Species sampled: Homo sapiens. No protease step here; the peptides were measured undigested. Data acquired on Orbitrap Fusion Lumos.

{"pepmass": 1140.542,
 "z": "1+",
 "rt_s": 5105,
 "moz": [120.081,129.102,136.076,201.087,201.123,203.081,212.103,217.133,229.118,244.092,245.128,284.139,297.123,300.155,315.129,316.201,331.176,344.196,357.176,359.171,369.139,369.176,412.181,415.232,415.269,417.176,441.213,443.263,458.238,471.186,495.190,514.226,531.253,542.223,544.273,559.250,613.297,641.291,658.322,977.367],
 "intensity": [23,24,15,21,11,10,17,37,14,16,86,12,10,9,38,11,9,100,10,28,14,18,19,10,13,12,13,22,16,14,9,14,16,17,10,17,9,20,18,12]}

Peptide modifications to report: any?
No modifications to list.

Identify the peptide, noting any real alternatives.
AENPFVVSMF (confidence 0.99)

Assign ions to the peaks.
344.196 -> internal PFV | 315.129 -> b3 | 359.171 -> internal NPF | 120.081 -> imm. F | 443.263 -> internal PFVV | 201.087 -> b2 | 641.291 -> b6-NH3 | 412.181 -> b4 | 658.322 -> b6 | 542.223 -> b5-NH3 | 559.250 -> b5 | 531.253 -> a5 | 458.238 -> internal NPFV | 297.123 -> y2